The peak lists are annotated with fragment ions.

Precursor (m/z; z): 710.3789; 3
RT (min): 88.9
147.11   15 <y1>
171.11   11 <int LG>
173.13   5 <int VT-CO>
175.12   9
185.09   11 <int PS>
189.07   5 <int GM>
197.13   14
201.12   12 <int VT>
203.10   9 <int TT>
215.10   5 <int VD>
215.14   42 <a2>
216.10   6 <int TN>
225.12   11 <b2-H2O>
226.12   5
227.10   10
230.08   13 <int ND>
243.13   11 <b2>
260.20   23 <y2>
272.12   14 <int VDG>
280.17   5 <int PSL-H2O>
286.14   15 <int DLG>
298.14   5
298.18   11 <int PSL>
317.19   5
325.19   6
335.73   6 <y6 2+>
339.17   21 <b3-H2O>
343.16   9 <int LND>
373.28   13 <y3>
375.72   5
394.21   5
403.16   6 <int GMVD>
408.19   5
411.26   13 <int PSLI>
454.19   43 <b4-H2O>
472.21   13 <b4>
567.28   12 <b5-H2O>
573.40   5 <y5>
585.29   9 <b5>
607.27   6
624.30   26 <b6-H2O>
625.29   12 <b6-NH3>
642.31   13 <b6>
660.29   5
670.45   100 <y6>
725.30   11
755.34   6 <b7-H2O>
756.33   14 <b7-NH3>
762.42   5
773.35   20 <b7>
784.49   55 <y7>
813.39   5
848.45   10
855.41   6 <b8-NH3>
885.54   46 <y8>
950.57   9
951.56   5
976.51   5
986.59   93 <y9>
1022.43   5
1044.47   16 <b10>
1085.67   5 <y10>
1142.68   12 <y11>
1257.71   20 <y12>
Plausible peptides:
- ELNDLGMVDGVTTNPSLILK (prob. 0.99)
PTMs: none | Formula: C92H157N23O32S | Mass error: +3.0 ppm | Cleavages seen: 16 of 19 | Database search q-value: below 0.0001 | Protein match: Probable transaldolase (tal, A1B4Z2) | Species: Paracoccus denitrificans | Precursor neutral mass: 2128.115 Da | Residues the ladder does not order: E1-L2, N3-D4, S16-L17

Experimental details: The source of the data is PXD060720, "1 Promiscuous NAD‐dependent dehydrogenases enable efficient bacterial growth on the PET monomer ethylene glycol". organism=Paracoccus denitrificans SD1. Sample conditions: material: cells. Proteins were digested with trypsin. MS instrument: Orbitrap Exploris 480 | fragmentation: HCD.